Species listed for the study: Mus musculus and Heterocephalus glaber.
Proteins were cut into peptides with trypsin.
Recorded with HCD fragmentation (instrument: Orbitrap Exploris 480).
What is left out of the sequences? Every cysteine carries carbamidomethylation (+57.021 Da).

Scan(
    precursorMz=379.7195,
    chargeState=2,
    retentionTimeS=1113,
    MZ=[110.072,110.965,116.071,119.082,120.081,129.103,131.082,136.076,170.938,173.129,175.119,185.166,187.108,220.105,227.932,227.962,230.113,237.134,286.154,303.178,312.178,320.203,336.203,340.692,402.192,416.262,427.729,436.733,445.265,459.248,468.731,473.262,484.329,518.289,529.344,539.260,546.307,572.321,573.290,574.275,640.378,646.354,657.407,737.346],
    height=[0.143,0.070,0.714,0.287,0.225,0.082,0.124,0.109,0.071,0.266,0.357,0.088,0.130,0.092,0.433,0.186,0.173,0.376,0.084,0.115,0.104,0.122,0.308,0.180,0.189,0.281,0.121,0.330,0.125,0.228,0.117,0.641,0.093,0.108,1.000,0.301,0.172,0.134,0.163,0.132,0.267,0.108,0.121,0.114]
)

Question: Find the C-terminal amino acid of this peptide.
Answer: Proline, written P.

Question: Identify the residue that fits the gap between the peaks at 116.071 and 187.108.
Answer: Difference 71.037, in line with alanine (A) (residue mass 71.037).

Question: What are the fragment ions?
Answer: y1 +P at 116.071 | y2 +A at 187.108 | b2 +VH at 237.134 | b3 +V at 336.203 | b4 +H at 473.262 | a4 at 445.265 | imm H at 110.072

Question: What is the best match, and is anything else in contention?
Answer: VHVHVAP
P(correct): 0.95
Next best: none

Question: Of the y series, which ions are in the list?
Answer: y1 and y2.

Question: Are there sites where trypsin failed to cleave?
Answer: Count: 0.